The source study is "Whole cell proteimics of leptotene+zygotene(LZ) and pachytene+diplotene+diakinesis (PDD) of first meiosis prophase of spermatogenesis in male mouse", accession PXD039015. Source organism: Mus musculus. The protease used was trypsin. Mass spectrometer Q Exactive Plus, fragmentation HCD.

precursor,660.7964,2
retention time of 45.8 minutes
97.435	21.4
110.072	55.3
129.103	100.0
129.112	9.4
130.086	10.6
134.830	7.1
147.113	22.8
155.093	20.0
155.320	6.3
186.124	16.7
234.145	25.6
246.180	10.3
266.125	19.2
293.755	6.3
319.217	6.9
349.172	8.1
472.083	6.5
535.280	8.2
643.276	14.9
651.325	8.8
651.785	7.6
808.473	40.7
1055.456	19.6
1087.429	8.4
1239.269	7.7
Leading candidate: HQNVSYQDDSK (prob. 0.90)
Molecular formula: C54H81N17O22
Explained intensity: 57%
Observed mass: 1319.578 Da
Ions assigned: y1 147.113 | y2 234.145 | y3 349.172 | y9 1055.456 | b2 266.125 | y1-H2O 129.103 | y1-NH3 130.086 | parent-H2O²⁺ 651.785 | immonium H 110.072